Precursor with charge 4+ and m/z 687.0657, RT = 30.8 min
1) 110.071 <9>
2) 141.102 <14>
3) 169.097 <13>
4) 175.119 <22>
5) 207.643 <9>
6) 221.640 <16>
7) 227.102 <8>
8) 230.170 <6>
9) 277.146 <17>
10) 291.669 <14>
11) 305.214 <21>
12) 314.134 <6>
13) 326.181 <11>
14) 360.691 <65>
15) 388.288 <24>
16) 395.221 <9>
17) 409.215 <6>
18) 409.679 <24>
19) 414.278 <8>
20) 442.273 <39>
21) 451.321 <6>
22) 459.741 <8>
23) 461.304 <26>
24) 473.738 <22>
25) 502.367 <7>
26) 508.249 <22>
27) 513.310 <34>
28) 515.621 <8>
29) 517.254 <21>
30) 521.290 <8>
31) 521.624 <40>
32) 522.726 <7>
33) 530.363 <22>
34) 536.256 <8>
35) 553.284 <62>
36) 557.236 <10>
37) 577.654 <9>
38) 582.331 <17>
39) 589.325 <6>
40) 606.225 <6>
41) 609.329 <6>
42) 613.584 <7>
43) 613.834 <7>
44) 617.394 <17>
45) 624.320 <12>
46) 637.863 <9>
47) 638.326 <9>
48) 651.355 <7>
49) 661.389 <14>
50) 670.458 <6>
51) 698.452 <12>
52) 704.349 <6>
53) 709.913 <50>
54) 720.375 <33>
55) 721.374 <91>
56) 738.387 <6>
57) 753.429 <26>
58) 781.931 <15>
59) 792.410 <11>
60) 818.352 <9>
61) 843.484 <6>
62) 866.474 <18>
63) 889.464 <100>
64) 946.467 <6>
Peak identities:
* 889.464 = y9
* 721.374 = y7
* 553.284 = y5
* 709.913 = y11^2+
* 442.273 = b1
* 513.310 = b2
* 753.429 = y12^2+
* 175.119 = y1
* 530.363 = internal PK(tmtpro)
* 305.214 = cleaved tag
* 866.474 = y14^2+
* 277.146 = y5^2+
* 582.331 = b3-H3PO4
* 617.394 = internal SPK(tmtpro)
* 221.640 = b1^2+
* 291.669 = b3-H3PO4^2+
* 661.389 = y10^2+
* 141.102 = internal PA-CO
* 169.097 = internal PA
* 624.320 = y6
* 698.452 = internal PK(tmtpro)PA
* 792.410 = y8
* 110.071 = immonium H
* 414.278 = a1
* 536.256 = y5-NH3
* 227.102 = internal PE
* 502.367 = internal PK(tmtpro)-CO
* 704.349 = y7-NH3
* 843.484 = internal PESPK(tmtpro)
* 314.134 = internal PES
Possible peptides: {"(tmtpro)-HAS(ph)S(ph)S(ph)PESPK(tmtpro)PAPAPGSHR": "95%"}
Bonds covered: 12 of 18
Source protein: Serine/arginine repetitive matrix protein 2 (SRRM2, Q9UQ35)
Position in protein: 433-451
Species: Homo sapiens
Precursor neutral mass: 2744.234 Da

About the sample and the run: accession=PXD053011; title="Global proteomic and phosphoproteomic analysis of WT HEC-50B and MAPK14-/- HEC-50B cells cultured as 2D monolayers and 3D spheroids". The material is from Homo sapiens. Recorded for this sample: strain: HEC-50B; material: cells; time: 12 days culture; extract: phosphopeptides (Fe-NTA enrichment); mixed conditions: wild type and MAPK14 knockout, 2D monolayer and 3D spheroid; fraction: 1. The sample was digested using trypsin. Setup: Orbitrap Exploris 480, HCD.